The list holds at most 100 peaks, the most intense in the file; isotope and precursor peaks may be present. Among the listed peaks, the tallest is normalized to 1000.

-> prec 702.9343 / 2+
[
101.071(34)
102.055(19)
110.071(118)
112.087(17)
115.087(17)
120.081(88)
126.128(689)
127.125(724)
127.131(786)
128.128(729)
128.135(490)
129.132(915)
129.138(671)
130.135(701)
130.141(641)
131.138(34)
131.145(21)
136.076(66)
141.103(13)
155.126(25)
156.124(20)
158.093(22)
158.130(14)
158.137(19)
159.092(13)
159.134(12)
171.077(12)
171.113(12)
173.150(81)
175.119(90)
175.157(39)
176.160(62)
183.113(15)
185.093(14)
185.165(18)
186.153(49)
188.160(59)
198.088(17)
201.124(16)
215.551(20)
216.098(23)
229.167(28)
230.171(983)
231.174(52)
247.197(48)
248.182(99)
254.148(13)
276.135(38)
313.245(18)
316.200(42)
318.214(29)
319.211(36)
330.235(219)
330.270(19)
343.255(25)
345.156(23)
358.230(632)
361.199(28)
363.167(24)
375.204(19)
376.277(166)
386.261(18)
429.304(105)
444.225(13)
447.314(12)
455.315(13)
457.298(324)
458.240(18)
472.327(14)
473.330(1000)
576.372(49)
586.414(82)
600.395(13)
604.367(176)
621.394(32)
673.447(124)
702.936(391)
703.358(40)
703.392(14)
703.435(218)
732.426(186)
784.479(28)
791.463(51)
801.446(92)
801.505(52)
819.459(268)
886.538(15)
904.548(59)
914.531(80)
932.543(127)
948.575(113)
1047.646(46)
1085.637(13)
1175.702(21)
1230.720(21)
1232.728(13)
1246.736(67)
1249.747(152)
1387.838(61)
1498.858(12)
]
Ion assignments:
376.28: y1
473.33: y2
586.41: y3
673.45: y4
801.51: y5
948.58: y6
1047.65: y7
358.23: b1
457.30: b2
604.37: b3
732.43: b4
819.46: b5
932.54: b6
784.48: y5-17
801.45: b5-18
914.53: b6-18
330.24: a1
429.30: a2
576.37: a3
791.46: a5
904.55: a6
702.94: p^2+
183.11: int. SL-18
198.09: int. QS-18
201.12: int. SL
216.10: int. QS
276.14: int. FQ
345.16: int. FQS-18
363.17: int. FQS
375.20: int. VFQ
101.07: imm(Q)
120.08: imm(F)
230.17: tag ion
126.13: tag reporter
127.13: tag reporter
127.13: tag reporter
128.13: tag reporter
128.14: tag reporter
129.13: tag reporter
129.14: tag reporter
130.14: tag reporter
130.14: tag reporter
131.14: tag reporter
131.15: tag reporter
231.17: tag ion 13C
703.44: p^2+ 13C
ID: (+229.16)-QVFQSLPK(+229.16)
Match confidence: 99%
Molecular formula: C60[13C]8H111N13[15N]2O16
Share of listed intensity explained: 87%
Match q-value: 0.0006
Protein: Mitochondrial import inner membrane translocase subunit TIM14 (DNAJC19, Q96DA6)
Location: 35-42
Protein's organism: Homo sapiens

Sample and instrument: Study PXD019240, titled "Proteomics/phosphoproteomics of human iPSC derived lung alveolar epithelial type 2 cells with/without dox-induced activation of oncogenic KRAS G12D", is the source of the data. Taxonomy: Homo sapiens. Sample conditions: strain: iPSC line with NKX2-1 GFP and SFTPC tdTomato reporters; material: iPSC-derived alveolar epithelial type 2 cells; genotype: doxycycline-inducible KRAS G12D in AAVS1; extract: whole proteome; tmt mix: doxycycline vs vehicle. Proteolysis was carried out with trypsin. The data come from Q Exactive HF-X. Fragments with a clear isotope pattern were recalculated as singly charged ions.